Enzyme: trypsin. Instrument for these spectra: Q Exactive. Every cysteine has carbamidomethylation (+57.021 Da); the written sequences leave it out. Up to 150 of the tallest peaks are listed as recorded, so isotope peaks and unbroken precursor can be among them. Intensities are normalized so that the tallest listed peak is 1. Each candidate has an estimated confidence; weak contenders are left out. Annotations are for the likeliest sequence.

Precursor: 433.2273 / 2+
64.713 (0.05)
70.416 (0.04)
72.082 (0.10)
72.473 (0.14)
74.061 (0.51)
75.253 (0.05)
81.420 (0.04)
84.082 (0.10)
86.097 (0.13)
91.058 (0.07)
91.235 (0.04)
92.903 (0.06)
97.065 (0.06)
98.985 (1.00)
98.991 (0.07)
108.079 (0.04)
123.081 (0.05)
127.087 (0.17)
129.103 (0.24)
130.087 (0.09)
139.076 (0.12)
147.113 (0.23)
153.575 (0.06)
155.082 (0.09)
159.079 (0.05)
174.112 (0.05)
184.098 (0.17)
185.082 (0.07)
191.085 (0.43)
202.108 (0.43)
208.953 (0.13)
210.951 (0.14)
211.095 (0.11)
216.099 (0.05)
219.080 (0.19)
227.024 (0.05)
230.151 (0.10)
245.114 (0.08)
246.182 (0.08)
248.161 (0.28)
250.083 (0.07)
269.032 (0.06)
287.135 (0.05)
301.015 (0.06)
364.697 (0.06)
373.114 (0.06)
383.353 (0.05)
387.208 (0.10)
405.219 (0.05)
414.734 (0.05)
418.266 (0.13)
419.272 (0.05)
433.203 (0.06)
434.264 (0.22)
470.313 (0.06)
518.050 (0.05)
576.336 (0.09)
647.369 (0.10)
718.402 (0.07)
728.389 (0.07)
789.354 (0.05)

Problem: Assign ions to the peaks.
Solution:
147.113 → y1
248.161 → y2
418.266 → y4
576.336 → y6
647.369 → y7
219.080 → b2
129.103 → y1-H2O
130.087 → y1-NH3
230.151 → y2-H2O
155.082 → b2-CH4SO
191.085 → a2
216.099 → int(SAG)
287.135 → int(ASAG)
74.061 → Imm-T
84.082 → Imm-K-NH3
86.097 → Imm-L/I
419.272 → y4 isotope

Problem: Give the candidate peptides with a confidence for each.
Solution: {"M[+15.9949]AASAGITK": 0.99}

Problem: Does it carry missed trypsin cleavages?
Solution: There are none.

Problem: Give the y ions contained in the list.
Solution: y1, y2, y4, y6 and y7.

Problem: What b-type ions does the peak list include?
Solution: b2.